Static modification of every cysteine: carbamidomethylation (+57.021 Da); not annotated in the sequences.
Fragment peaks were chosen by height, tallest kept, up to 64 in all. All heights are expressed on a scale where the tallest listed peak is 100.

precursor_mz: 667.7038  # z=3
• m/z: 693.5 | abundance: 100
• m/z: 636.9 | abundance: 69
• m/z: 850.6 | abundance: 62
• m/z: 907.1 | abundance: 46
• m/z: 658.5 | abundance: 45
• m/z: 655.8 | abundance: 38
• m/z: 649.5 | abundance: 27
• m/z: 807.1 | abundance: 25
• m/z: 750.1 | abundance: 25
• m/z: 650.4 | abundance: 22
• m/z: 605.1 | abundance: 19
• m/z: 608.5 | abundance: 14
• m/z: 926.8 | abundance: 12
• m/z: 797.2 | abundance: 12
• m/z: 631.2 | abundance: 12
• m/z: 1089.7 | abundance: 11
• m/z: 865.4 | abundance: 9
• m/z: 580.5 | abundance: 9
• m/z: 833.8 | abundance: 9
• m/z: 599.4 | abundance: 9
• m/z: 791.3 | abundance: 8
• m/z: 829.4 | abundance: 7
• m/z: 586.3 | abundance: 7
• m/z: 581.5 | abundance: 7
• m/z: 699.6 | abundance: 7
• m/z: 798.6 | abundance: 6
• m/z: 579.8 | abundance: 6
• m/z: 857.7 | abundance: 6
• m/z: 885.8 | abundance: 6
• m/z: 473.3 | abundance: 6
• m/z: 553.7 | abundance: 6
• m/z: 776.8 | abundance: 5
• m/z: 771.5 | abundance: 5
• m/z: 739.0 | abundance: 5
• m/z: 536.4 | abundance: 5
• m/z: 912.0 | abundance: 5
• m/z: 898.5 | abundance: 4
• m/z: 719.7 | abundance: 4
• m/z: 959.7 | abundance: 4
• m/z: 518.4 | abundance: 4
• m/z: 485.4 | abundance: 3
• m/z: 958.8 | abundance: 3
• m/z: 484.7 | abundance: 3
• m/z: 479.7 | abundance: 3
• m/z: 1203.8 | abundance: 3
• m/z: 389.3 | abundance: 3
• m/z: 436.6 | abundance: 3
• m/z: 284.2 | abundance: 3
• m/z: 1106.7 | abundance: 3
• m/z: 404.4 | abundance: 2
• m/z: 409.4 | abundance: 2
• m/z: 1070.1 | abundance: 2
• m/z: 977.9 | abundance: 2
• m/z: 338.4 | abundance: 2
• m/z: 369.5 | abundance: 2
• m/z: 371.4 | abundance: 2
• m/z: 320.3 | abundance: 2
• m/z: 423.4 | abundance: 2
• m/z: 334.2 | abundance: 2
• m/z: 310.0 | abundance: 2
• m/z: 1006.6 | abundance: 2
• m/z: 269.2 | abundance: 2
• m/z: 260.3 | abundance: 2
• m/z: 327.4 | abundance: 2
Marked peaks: [(479.7, "y9^2"), (536.4, "y10^2"), (579.8, "y11^2"), (608.5, "y12^2"), (636.9, "y13^2"), (693.5, "y14^2"), (750.1, "y15^2"), (850.6, "y17^2"), (907.1, "y18^2"), (605.1, "y18^3"), (284.2, "b3-H2O"), (655.8, "b14-H2O^2"), (807.1, "y16^2 or b17^2")]
Peptide call: STLSNIIGGSLSPTVGKVDR
Estimated confidence: 0.99
Modified residues: none | Elemental formula: C85H149N25O30 | Share of listed intensity explained: 56% | Cleavages seen: 9 of 19 | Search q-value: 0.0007

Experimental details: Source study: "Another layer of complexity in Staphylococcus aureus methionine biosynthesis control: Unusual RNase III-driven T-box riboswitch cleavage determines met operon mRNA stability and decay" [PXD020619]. Source species: Staphylococcus aureus subsp. aureus str. Newman. Digestion: trypsin. Fragment m/z values are accurate only to about 0.5.